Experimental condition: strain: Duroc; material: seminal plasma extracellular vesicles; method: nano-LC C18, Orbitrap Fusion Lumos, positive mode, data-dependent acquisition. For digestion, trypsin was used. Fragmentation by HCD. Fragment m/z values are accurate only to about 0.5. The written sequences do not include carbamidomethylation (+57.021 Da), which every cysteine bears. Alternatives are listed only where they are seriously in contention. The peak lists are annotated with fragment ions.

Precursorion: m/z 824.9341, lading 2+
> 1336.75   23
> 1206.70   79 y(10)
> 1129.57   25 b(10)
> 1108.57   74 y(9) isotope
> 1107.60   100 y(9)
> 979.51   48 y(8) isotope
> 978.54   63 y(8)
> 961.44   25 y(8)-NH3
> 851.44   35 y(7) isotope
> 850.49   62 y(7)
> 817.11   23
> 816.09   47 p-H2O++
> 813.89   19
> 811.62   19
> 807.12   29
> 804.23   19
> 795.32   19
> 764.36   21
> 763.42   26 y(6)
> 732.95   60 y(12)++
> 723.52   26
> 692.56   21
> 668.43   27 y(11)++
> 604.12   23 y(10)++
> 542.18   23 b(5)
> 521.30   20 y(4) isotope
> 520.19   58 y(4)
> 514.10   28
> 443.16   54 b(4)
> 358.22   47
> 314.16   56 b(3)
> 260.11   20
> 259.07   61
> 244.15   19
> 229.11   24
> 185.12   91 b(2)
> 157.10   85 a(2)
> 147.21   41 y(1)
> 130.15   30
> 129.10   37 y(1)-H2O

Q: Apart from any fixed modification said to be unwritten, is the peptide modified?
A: No, none to report.

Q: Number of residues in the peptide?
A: Length: 14 residues.

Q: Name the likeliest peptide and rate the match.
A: ALEEVEQSSRPYLK, 99%

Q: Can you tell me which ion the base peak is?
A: The peak at m/z 1107.60 comes from y(9), that is, the last 9 residues (EQSSRPYLK), charge 1+.

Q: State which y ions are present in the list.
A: y1, y4, y6, y7, y8, y9, y10, y11 and y12.

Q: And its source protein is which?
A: Prominin 2 (A0A8D1F4C8), residues 404 to 417 (not unique: other genes encoding it, 26).

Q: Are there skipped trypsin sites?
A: It has none.